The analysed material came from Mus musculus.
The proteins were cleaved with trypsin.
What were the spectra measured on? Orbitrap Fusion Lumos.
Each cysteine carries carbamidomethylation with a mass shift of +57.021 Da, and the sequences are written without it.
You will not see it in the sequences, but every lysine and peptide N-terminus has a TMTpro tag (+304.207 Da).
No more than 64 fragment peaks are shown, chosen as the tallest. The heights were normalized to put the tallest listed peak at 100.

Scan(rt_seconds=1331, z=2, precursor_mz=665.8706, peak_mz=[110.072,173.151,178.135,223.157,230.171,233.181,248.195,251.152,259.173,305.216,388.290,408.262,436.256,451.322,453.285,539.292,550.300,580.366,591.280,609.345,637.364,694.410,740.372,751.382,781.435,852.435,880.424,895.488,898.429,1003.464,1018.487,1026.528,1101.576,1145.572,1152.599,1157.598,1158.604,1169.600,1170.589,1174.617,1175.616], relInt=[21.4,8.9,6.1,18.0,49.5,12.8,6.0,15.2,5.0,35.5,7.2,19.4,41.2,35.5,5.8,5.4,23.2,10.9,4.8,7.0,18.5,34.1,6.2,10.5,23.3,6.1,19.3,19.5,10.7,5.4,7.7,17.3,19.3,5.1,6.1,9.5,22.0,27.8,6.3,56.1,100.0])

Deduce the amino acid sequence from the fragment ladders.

Precursor (2+) at m/z 665.8706: neutral mass 1329.727 Da.

y series, C-terminal end first, starting from the mass of water plus a proton (19.018):
y1 451.322: +432.304 = K(+304.21)
y2 580.366: +129.044 = E
y 694.410: +114.044 = possibly N, or G + G
y 781.435: +87.025 = S
y 895.488: +114.053 = N
Remaining mass between the last y ion and MH+: 435.25 = M with the terminal +304.21

Reading from the N-terminal end, the b series starts at a proton (1.007):
b1 436.256: +435.249 = M with the terminal +304.21
b2 550.300: +114.044 = N
b 751.382: +201.082 = a gap that could be N + S
b 880.424: +129.042 = E
Delta (MH+ - H2O - last b): 432.30 = K(+304.21)

These steps get as far as MNS<114.044>EK, leaving the gaps open.

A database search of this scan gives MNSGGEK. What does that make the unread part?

114.044: GG, 114.043 by calculation
The peptide's calculated mass is 1329.721 Da.

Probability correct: 0.98
Fragment annotation: 305.216 (tag ion); 408.262 (a1); 436.256 (b1); 451.322 (y1); 550.300 (b2); 580.366 (y2); 609.345 (a3); 694.410 (y4); 751.382 (b5); 781.435 (y5); 880.424 (b6); 895.488 (y6)